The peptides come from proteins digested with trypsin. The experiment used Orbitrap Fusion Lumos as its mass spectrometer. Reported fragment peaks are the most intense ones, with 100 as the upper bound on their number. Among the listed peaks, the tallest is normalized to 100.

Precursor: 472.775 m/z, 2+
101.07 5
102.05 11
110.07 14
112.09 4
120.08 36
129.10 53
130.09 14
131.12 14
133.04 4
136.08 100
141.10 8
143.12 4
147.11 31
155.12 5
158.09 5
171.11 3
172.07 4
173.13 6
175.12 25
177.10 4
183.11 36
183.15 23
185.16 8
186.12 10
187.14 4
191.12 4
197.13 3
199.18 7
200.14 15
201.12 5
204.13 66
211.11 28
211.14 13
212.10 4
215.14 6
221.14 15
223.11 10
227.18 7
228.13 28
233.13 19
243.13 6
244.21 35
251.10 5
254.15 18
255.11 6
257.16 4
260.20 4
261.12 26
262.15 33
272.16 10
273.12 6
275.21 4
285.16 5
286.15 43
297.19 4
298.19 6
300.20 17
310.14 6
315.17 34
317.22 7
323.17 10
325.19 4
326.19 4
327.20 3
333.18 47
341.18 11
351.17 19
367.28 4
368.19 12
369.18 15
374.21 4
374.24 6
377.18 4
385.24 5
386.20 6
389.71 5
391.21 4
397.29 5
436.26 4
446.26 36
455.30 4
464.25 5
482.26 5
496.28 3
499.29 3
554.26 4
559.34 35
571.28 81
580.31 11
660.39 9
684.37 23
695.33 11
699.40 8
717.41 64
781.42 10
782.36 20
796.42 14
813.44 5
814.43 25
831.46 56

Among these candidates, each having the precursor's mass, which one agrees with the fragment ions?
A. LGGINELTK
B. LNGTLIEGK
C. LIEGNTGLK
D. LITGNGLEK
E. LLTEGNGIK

Chosen: B (LNGTLIEGK). b and y ion matches: 5 for A, 12 for B, 5 for C, 6 for D and 5 for E.

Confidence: high, 99%
Fragment annotation:
| m/z | ion |
|---|---|
| 102.05 | imm. E |
| 129.10 | y(1)-H2O |
| 130.09 | y(1)-NH3 |
| 147.11 | y(1) |
| 186.12 | y(2)-H2O |
| 200.14 | a(2) |
| 204.13 | y(2) |
| 211.11 | b(2)-NH3 |
| 228.13 | b(2) |
| 254.15 | GTL-H2O internal |
| 255.11 | NGT-H2O internal |
| 257.16 | a(3) |
| 272.16 | GTL internal |
| 273.12 | NGT internal |
| 285.16 | b(3) |
| 315.17 | y(3)-H2O |
| 333.18 | y(3) |
| 368.19 | b(4)-H2O |
| 369.18 | b(4)-NH3 |
| 385.24 | GTLI internal |
| 386.20 | b(4) |
| 446.26 | y(4) |
| 482.26 | b(5)-NH3 |
| 499.29 | b(5) |
| 559.34 | y(5) |
| 660.39 | y(6) |
| 699.40 | y(7)-H2O |
| 717.41 | y(7) |
| 813.44 | y(8)-H2O |
| 814.43 | y(8)-NH3 |
| 831.46 | y(8) |